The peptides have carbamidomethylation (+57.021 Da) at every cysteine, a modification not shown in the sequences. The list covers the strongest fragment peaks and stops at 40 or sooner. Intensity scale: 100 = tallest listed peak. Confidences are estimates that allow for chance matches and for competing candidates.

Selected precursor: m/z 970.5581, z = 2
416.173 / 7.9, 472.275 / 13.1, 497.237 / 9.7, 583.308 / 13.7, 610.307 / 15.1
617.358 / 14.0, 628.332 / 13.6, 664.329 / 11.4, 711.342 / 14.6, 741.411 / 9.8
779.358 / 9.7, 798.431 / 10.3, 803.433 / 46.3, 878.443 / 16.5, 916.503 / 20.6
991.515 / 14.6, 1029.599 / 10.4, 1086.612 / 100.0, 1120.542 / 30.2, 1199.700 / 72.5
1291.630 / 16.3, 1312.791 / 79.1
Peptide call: VGTEQILLGLIGEGTGIAAK, 90%
Theoretical neutral mass: 1939.0990 Da
Mass error: +1.4 ppm
Backbone bonds with an ion: 7 of 19
Termini: one end was not made by the enzyme
Order not shown by the fragments: V1-I6, G12-E13, G14-K20
Assignments:
497.237	b5-H2O
617.358	y7
628.332	b6
741.411	b7
803.433	y9
916.503	y10
1029.599	y11
1086.612	y12
1199.700	y13
1312.791	y14

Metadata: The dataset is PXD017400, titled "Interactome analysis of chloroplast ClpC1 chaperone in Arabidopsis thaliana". Origin (species): Arabidopsis thaliana. Conditions of this sample: material: rosette leaf, StrepTactin affinity eluate. Protease for the digest: trypsin. Source instrument: Q Exactive.